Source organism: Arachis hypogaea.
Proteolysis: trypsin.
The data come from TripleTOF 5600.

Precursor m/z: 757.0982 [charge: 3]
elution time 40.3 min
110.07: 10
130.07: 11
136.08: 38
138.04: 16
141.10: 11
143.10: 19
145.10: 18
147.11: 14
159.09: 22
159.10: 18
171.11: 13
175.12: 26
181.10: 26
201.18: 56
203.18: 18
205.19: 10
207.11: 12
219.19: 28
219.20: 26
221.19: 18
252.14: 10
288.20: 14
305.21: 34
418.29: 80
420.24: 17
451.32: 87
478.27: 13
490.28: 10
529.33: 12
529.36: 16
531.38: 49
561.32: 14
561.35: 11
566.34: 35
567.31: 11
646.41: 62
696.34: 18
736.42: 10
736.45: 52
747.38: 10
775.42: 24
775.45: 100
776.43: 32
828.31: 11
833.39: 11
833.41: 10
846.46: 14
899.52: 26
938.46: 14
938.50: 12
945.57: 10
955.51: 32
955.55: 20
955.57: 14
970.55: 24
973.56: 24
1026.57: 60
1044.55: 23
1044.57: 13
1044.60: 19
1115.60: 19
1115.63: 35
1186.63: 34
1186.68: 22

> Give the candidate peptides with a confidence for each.
[+304.2054]-IISEPTVAAIAYGLDK[+304.2054]
Posterior probability: 98%

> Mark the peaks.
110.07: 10 [?]
130.07: 11 [?]
136.08: 38 [imm Y]
138.04: 16 [?]
141.10: 11 [?]
143.10: 19 [?]
145.10: 18 [?]
147.11: 14 [?]
159.09: 22 [?]
159.10: 18 [?]
171.11: 13 [?]
175.12: 26 [?]
181.10: 26 [?]
201.18: 56 [?]
203.18: 18 [?]
205.19: 10 [?]
207.11: 12 [?]
219.19: 28 [?]
219.20: 26 [?]
221.19: 18 [?]
252.14: 10 [?]
288.20: 14 [?]
305.21: 34 [cleaved tag]
418.29: 80 [b1]
420.24: 17 [?]
451.32: 87 [y1]
478.27: 13 [?]
490.28: 10 [?]
529.33: 12 [?]
529.36: 16 [?]
531.38: 49 [b2]
561.32: 14 [?]
561.35: 11 [?]
566.34: 35 [y2]
567.31: 11 [?]
646.41: 62 [?]
696.34: 18 [?]
736.42: 10 [?]
736.45: 52 [y4]
747.38: 10 [?]
775.42: 24 [?]
775.45: 100 [?]
776.43: 32 [?]
828.31: 11 [?]
833.39: 11 [?]
833.41: 10 [?]
846.46: 14 [?]
899.52: 26 [y5]
938.46: 14 [?]
938.50: 12 [?]
945.57: 10 [b6]
955.51: 32 [?]
955.55: 20 [?]
955.57: 14 [?]
970.55: 24 [y6]
973.56: 24 [?]
1026.57: 60 [?]
1044.55: 23 [?]
1044.57: 13 [?]
1044.60: 19 [b7]
1115.60: 19 [?]
1115.63: 35 [?]
1186.63: 34 [?]
1186.68: 22 [b9]

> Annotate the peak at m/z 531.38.
You are looking at b2 at m/z 531.38, which corresponds to the first 2 residues (II), charge 1+.

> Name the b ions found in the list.
b1, b2, b6, b7 and b9.

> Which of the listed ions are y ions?
y1, y2, y4, y5 and y6.

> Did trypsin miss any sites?
Missed sites: 0.